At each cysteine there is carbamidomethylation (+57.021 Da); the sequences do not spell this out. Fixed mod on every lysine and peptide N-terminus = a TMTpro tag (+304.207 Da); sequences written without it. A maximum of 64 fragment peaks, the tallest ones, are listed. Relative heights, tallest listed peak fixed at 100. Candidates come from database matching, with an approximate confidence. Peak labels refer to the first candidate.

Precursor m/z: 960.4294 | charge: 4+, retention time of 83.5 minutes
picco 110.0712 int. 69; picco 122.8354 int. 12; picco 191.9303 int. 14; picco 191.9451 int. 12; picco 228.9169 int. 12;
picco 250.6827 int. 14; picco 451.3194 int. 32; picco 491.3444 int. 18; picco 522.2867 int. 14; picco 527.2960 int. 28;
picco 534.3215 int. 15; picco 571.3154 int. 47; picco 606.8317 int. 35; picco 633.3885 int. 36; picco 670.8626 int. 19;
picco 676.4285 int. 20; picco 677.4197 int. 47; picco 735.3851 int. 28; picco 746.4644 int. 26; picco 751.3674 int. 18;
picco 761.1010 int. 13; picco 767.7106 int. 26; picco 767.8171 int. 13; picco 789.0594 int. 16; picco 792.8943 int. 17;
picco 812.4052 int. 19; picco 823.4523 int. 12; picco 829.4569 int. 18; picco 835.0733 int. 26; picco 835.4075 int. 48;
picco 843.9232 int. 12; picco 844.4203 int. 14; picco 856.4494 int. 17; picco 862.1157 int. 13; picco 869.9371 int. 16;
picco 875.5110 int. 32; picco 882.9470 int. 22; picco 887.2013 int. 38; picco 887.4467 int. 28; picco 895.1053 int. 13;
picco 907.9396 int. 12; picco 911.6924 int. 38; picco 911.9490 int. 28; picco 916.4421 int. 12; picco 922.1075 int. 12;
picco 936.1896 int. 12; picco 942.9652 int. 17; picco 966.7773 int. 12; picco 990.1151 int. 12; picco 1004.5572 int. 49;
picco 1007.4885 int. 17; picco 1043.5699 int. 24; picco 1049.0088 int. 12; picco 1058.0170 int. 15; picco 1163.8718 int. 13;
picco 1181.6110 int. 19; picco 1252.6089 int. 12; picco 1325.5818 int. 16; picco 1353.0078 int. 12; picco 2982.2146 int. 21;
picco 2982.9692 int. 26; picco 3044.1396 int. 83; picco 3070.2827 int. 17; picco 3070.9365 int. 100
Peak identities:
mz,ion
110.0712,immonium H
451.3194,y1
534.3215,b3
571.3154,b8^2+
606.8317,b9^2+
633.3885,b4
670.8626,b10^2+
676.4285,y3
735.3851,b11^2+
746.4644,b5
751.3674,b18^3+
789.0594,b19^3+
792.8943,b12^2+
869.9371,b14-H2O^2+
875.5110,b6
942.9652,b15^2+
1004.5572,b7
1007.4885,b16^2+
1049.0088,b17-H2O^2+
1058.0170,b17^2+
Proposed sequence: SAAVLEEHAQEDTAQETHLS(+79.97)S(+79.97)PAES(+79.97)PQK, 0.70 / SAAVLEEHAQEDTAQET(+79.97)HLSS(+79.97)PAES(+79.97)PQK, 0.15 / SAAVLEEHAQEDTAQET(+79.97)HLS(+79.97)SPAES(+79.97)PQK, 0.05
The peaks do not settle the modification site.
Protein: Ankyrin repeat and sterile alpha motif domain-containing protein 1B (Anks1b, Q8BIZ1); Protein positions: 291-318; Measured neutral mass: 3837.688 Da

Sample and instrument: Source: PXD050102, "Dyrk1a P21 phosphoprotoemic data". Origin (species): Mus musculus. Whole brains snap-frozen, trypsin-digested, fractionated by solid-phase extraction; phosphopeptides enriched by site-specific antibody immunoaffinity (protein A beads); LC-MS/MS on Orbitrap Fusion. Experimental condition: material: whole brain; time: postnatal day 21; extract: phosphopeptide immunoaffinity enrichment. Digestion of the proteins employed trypsin. Spectra from Orbitrap Fusion, fragmentation method HCD.